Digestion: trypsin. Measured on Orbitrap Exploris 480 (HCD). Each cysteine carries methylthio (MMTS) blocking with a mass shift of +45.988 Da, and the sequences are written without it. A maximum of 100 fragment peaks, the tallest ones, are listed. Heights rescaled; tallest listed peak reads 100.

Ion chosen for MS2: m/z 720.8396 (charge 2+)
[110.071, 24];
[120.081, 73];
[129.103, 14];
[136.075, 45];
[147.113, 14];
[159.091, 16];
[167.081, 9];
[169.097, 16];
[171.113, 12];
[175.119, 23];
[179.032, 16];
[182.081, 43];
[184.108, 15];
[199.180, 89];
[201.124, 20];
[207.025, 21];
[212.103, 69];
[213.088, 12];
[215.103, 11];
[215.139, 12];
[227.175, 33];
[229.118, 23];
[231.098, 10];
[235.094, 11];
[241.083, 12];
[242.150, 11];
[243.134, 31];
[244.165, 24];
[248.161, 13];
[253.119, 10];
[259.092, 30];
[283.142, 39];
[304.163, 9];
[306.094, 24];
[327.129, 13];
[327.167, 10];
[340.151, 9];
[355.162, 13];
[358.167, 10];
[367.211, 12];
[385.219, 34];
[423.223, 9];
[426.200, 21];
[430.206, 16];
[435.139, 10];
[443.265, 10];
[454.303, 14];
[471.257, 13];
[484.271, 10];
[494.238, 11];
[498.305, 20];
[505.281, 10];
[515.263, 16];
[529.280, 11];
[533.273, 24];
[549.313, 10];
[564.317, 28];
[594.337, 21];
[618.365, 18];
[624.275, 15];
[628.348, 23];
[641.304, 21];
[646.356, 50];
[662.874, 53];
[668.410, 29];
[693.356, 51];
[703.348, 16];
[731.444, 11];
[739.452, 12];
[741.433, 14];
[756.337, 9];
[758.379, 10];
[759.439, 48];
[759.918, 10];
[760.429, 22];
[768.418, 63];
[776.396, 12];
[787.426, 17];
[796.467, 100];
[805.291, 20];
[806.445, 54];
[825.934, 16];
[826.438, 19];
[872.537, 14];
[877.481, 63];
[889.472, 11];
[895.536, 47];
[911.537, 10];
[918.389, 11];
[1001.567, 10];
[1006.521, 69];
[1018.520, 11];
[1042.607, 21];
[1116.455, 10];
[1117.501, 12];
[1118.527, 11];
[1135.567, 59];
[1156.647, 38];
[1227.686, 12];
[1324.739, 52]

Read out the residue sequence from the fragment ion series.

A neutral mass of 1439.665 Da follows from the precursor at m/z 720.8396 with charge 2+.

Start at 19.018 (water plus a proton) and follow the y series from the C-terminus:
y1 175.119: +156.101 = R
y2 304.163: +129.044 = E
y4 564.317: +260.154 = possibly F + L/I
y5 693.356: +129.039 = E
y6 806.445: +113.089 = L/I
y7 877.481: +71.036 = A
y8 1006.521: +129.040 = E
y9 1135.567: +129.046 = E
What remains between the final y ion and the whole peptide (MH+)? 305.10 = possibly C(+45.99) + R

b ions in order from the N-terminus, measured from a proton (1.007):
b2 207.025: +206.018 = possibly C(+45.99) + G
b3 306.094: +99.069 = V
b4 435.139: +129.045 = E

That gives {206.018}VEEALE{260.154}ER; these steps do not settle the rest. Any L could be I.

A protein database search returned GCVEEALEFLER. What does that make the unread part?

206.018 = GC[Methylthio] (calculated 206.018)
260.154 = FL (calculated 260.152)
The whole peptide comes to 1439.642 Da, against 1439.665 measured.

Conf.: 90%
Fragment matches:
175.119,y1
304.163,y2
564.317,y4
693.356,y5
806.445,y6
877.481,y7
1006.521,y8
1135.567,y9
207.025,b2
306.094,b3
435.139,b4
1118.527,y9-NH3
179.032,a2
120.081,imm(F)